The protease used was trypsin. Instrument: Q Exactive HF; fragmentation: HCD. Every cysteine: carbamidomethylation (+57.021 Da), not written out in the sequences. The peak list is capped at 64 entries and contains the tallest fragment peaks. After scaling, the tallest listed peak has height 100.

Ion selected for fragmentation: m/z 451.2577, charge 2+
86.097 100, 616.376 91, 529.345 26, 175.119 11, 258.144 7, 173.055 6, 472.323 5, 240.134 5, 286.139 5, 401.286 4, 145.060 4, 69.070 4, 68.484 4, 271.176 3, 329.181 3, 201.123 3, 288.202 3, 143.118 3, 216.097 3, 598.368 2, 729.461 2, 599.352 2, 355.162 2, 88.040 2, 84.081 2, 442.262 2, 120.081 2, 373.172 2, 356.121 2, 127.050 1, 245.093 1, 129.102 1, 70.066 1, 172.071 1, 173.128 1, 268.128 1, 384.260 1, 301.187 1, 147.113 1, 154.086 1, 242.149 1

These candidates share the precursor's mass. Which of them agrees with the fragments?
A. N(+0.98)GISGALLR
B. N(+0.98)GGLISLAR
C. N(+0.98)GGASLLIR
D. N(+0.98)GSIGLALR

It is A, N(+0.98)GISGALLR. The counts of b and y ions that match are 10 for A, 3 for B, 5 for C and 7 for D.

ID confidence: near certain
Peaks accounted for: immonium L/I (86.097); y6 (616.376); y5 (529.345); y1 (175.119); a3 (258.144); b2 (173.055); y4 (472.323); b3 (286.139); y3 (401.286); a2 (145.060); y2-17 (271.176); ISGA internal (329.181); IS internal (201.123); y2 (288.202); SGA internal (216.097); y6-18 (598.368); y7 (729.461); y6-17 (599.352); b4-18 (355.162); a1 (88.040); b4 (373.172); IS-28 internal (173.128); b3-18 (268.128); y3-17 (384.260); GAL internal (242.149)